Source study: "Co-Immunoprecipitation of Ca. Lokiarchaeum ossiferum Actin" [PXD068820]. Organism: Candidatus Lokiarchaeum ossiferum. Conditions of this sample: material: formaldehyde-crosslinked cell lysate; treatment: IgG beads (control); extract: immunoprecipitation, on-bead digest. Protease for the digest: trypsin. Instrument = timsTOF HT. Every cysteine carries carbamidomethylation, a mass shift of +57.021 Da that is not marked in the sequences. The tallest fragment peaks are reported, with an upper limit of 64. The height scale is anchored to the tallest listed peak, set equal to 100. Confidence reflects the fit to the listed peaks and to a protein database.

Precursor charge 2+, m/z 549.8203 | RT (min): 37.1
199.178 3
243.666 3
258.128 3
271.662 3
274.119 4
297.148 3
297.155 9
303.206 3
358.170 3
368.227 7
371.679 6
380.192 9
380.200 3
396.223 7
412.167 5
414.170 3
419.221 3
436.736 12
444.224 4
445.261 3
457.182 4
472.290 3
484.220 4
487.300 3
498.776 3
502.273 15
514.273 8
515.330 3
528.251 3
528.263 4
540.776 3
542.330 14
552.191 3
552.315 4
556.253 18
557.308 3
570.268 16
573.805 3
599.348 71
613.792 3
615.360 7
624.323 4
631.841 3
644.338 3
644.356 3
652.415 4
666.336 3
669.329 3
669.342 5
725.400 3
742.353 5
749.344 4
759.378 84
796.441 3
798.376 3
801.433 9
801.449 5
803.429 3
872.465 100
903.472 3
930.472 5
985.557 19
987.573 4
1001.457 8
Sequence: ILLCGPAAVGK
Confidence in the match: secure
Modifications: only the fixed ones; Molecular formula: C49H87N13O13S; Calculated monoisotopic mass: 1097.6267 Da; Bonds covered: 7 of 10; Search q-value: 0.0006; Source protein: GTP-binding protein (NEF87_004396, A0ABY6HXM2); Protein's organism: Candidatus Lokiarchaeum; Measured neutral mass: 1097.626 Da; Residues the ladder does not order: P6-A7, V9-K11
Fragment ions: a2 = 199.178, int GPAA = 297.155, y3 = 303.206, y8-NH3 2+ = 371.679, y8 2+ = 380.192, int PAAVG = 396.223, y9 2+ = 436.736, int LLCG = 444.224, y6 = 542.330, b5 = 557.308, y7 = 599.348, b7 = 725.400, y8-NH3 = 742.353, y8 = 759.378, b8 = 796.441, y9 = 872.465, y10 = 985.557